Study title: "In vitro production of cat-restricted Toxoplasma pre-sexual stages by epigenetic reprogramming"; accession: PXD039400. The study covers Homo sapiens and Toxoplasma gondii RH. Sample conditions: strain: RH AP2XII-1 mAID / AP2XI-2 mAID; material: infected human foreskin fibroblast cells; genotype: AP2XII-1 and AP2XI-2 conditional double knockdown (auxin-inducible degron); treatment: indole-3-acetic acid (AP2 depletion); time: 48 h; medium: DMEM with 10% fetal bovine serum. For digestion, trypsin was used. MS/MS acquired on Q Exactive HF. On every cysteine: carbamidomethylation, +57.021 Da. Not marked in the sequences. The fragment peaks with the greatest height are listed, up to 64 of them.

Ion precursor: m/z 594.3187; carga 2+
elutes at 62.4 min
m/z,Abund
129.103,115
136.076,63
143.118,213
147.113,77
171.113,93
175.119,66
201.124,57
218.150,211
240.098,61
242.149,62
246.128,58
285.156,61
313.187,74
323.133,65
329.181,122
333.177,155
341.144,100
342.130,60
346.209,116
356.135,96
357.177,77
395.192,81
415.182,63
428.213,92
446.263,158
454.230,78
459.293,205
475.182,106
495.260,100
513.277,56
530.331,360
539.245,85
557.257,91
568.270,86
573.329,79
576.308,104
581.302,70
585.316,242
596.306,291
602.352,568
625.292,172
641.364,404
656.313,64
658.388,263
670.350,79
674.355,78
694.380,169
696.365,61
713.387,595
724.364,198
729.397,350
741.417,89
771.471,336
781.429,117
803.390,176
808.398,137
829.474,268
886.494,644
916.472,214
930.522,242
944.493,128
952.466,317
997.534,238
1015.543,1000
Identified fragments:
147.113	y1
218.150	y2
333.177	y3
446.263	y4
602.352	y6
829.474	y8
930.522	y9
129.103	y1-18
201.124	y2-17
713.387	y7-17
240.098	b2-18
341.144	b3-18
342.130	b3-17
568.270	b5-18
625.292	b6-18
724.364	b7-18
585.316	p-18^2
285.156	internal VQG
329.181	internal TVQ
Matches:
  QETVQGVLDAK - near certain
PTMs: none; Formula: C50H86N14O19; Precursor mass error: +2.9 ppm; Intensity explained: 32%; Bond coverage: 7 of 10; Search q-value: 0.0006; Protein: aspartate--tRNA ligase (BN1205_046930, V4ZGI5); Position in protein: 354-364; Protein's organism: Toxoplasma gondii; Order taken from the database: Q1-E2, V4-Q5, G6-V7
Another precursor seems to contribute: AVEDLQALQAK/2 at m/z 593.33, with b2 171.113, y3 346.209, b4 415.182, y4 459.293, y5 530.331, y6 658.388, y7 771.471, y9 1015.543